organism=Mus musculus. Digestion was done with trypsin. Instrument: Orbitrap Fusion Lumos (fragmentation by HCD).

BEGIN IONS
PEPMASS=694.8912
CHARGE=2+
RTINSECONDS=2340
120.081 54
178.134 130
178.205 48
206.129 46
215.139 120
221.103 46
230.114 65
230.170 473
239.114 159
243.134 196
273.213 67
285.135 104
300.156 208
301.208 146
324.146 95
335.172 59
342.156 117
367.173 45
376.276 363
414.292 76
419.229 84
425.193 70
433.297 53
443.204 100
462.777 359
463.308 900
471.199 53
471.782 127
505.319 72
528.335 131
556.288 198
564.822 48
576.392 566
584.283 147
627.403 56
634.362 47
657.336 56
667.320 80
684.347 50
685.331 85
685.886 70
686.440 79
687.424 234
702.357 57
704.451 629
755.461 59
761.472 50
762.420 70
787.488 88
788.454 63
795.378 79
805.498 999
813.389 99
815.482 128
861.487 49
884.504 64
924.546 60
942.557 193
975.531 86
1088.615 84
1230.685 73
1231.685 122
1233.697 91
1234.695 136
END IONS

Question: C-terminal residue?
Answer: K, lysine.

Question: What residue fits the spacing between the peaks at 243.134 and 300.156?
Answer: Gap 57.022: glycine (G), residue mass 57.021.

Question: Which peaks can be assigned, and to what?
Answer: y(1) = 376.28 | y(2) = 463.31 | y(3) = 576.39 | y(4) = 704.45 | y(5) = 805.50 | y(6) = 942.56 | y(6)²⁺ = 471.78 | b(2) = 243.13 | b(3) = 300.16 | b(5) = 584.28 | b(6) = 685.33 | b(7) = 813.39 | y(4)-H2O = 686.44 | y(4)-NH3 = 687.42 | y(5)-H2O = 787.49 | y(6)-H2O = 924.55 | y(6)-H2O²⁺ = 462.78 | y(8)-H2O²⁺ = 564.82 | b(6)-H2O = 667.32 | b(7)-H2O = 795.38 | a(2) = 215.14 | a(5) = 556.29 | a(6) = 657.34 | precursor-H2O²⁺ = 685.89 | int HT-H2O = 221.10 | int TQ = 230.11 | int HT = 239.11 | int FH = 285.14 | int GFH = 342.16 | int HTQ = 367.17 | int GFHT = 443.20 | int EGFH = 471.20 | imm(F) = 120.08 | whole tag = 230.17

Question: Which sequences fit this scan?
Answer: LEGFHTQISK(tmt)
Estimated confidence: 99%
Could also be: none close

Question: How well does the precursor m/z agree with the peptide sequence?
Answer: Taking 694.8904 as the calculated m/z, the error equals +1.1 ppm.